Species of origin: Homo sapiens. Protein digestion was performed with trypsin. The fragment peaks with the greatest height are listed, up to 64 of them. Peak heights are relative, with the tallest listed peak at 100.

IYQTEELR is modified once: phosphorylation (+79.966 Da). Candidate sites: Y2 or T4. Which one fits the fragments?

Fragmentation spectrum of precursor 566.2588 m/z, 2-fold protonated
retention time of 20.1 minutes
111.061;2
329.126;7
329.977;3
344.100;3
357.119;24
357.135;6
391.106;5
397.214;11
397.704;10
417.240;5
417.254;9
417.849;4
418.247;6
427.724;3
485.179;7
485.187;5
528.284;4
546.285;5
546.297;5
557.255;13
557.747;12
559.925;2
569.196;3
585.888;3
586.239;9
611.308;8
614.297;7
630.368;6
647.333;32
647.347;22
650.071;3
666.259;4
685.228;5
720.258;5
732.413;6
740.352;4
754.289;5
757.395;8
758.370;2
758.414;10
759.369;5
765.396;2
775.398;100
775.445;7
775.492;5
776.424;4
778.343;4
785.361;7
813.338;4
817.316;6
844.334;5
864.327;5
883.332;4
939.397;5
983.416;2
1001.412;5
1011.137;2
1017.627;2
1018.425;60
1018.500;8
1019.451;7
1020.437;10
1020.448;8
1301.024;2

The site is Y2, that is, IY[+79.9663]QTEELR. Putting the modification on Y2 matches b2 at 357.119, y5 at 647.333 and y6 at 775.398; putting it on T4 does not.

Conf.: almost certain
Peak labels: [(775.398, "y6"), (1018.425, "y7"), (647.333, "y5"), (357.119, "b2"), (557.255, "precursor-H2O++"), (557.747, "precursor-NH3++"), (485.179, "b3"), (329.126, "a2"), (546.285, "y4"), (939.397, "b7-H2O"), (417.240, "y3"), (528.284, "y4-H2O"), (569.196, "b4-NH3"), (758.370, "y6-NH3")]